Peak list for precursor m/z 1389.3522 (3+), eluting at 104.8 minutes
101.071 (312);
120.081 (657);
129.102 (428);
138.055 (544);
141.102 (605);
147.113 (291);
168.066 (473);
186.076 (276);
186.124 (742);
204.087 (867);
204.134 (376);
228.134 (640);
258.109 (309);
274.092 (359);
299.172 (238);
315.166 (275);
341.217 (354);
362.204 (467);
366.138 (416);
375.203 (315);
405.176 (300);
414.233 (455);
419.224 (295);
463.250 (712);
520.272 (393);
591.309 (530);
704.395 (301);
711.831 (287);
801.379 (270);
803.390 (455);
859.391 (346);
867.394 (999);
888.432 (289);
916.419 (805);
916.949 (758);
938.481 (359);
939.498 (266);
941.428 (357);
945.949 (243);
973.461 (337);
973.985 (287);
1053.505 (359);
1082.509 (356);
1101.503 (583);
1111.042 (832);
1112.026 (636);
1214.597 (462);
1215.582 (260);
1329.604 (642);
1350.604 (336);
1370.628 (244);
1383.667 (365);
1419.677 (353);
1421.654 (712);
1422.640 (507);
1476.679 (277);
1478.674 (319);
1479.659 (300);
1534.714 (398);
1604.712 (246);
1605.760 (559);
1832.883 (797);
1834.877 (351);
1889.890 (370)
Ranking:
1. [Carbamidomethyl]-KLDLNC[Carbamidomethyl]DGQLDFQEFLNLIGGLAIAC[Carbamidomethyl]HDSFIQTSQK [60%]
2. K[Carbamidomethyl]LDLNC[Carbamidomethyl]DGQLDFQEFLNLIGGLAIAC[Carbamidomethyl]HDSFIQTSQK [20%]
3. KLD[Carbamidomethyl]LNC[Carbamidomethyl]DGQLDFQEFLNLIGGLAIAC[Carbamidomethyl]HDSFIQTSQK [5%]
These differ only in where the modification sits.
Neutral mass: 4165.035 Da
Labelled peaks (first sequence):
147.113: y(1)
362.204: y(3)
463.250: y(4)
591.309: y(5)
704.395: y(6)
938.481: y(8)
1053.505: y(9)
1350.604: y(11)
1421.654: y(12)
1534.714: y(13)
1605.760: y(14)
803.390: y(14)^2
888.432: y(16)^2
1832.883: y(17)
916.949: y(17)^2
186.124: b(1)
414.233: b(3)
801.379: b(6)
916.419: b(7)
1101.503: b(9)
1214.597: b(10)
1329.604: b(11)
1476.679: b(12)
1604.712: b(13)
867.394: b(14)^2
1111.042: b(18)^2
129.102: y(1)-H2O
141.102: b(2)-H2O^2
1215.582: b(21)-H2O^2
1383.667: p-NH3^3
228.134: int. LN
258.109: int. QE
299.172: int. GQL
341.217: int. LNL
375.203: int. FLN
405.176: int. FQE
101.071: imm. Q
120.081: imm. F

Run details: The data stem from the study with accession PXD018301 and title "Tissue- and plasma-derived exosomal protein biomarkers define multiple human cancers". The study's record names Homo sapiens and Mus musculus. The study profiles the proteome of exosomes and exomeres from cancer cell lines, tissue explants, plasma and other bodily fluids to find pan-exosome markers and cancer-specific exosomal protein biomarkers. Peptides were generated by digestion with trypsin. The technique used to fragment the peptides was HCD.